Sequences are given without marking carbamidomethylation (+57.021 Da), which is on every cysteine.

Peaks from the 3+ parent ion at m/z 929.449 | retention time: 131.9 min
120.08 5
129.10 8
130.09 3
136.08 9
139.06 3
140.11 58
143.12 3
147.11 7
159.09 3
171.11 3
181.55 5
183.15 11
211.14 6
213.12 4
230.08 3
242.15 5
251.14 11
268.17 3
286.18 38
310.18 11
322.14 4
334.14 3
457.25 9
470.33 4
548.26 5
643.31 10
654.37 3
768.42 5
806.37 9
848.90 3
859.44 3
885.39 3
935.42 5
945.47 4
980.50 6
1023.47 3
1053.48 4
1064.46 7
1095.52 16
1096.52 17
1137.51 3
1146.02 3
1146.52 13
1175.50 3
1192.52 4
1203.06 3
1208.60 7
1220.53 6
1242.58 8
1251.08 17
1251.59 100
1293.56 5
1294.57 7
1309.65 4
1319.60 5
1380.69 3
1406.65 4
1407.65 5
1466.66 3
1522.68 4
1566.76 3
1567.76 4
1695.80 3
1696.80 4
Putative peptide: TK[Propionyl]PIWTRNPDDITQEEYGEFYK
Estimated probability: 0.90
Mods: propionylation on K2; Molecular formula: C127H184N30O41; Matched intensity: 37%; Cleavages seen: 12 of 21; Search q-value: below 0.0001; Source protein: Heat shock protein HSP 90-beta (HSP90AB1, P08238); Residues: 285-306; Observed mass: 2785.325 Da; Order not fixed by the main ion series: T1-K2, P3-I4, W5-D11, G18-E19
Ion assignments: y1 (147.11); y2 (310.18); y3 (457.25); y5 (643.31); y6 (806.37); y7 (935.42); y8 (1064.46); y9 (1192.52); y10 (1293.56); y11 (1406.65); y18²⁺ (1146.02); y20²⁺ (1251.08); b2 (286.18); b11 (1380.69); y1-H2O (129.10); y1-NH3 (130.09); y9-NH3 (1175.50); y18-NH3²⁺ (1137.51); y20-NH3²⁺ (1242.58); b2-H2O (268.17); int. GEF (334.14); int. PIWTR (654.37); int. PIWTRN (768.42); immonium F (120.08); immonium Y (136.08); immonium W (159.09); y10 isotope (1294.57); y11 isotope (1407.65)

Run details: Organisms in this study: Escherichia coli and Homo sapiens. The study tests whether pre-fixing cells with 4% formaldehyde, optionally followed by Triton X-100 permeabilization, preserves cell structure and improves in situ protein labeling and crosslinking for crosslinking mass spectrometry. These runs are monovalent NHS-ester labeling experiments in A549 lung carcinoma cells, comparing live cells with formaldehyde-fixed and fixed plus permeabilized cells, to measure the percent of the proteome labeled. The sample: strain: A549; material: cells; treatment: no fixation; dose: 1 mM labeling reagent; time: 30 min labeling; medium: Ham's F-12K with 10% FBS. The proteins were cleaved with trypsin. How were the spectra acquired? On Orbitrap Eclipse, using HCD.